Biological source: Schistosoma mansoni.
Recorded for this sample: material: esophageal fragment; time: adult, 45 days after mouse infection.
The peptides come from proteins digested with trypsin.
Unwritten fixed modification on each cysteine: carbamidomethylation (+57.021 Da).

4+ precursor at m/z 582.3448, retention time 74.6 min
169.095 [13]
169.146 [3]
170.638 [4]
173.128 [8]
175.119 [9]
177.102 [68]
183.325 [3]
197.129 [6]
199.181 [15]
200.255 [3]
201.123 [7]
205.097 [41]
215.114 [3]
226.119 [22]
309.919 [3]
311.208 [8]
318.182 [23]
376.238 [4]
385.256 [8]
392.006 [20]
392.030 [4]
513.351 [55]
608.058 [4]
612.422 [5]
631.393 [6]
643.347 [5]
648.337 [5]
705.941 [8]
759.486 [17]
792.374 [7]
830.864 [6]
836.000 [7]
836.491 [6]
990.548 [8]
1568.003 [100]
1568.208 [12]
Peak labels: 177.102 (a2), 197.129 (int VP), 205.097 (b2), 226.119 (int GPA), 318.182 (b3), 513.351 (y4), 612.422 (y5), 759.486 (y6), 836.000 (y14^2), 990.548 (y8)
Proposed sequence: GFLLGPALALRLNCAFVPIRK
Est. probability: 0.90
Not ruled out: none close
Modifications: only the fixed ones
Elemental formula: C109H180N30O24S
Theoretical neutral mass: 2325.3507 Da
Precursor mass error: -0.3 ppm
Source protein: Adenine phosphoribosyltransferase (G4VQJ4)
Organism: Schistosoma mansoni
Precursor neutral mass: 2325.350 Da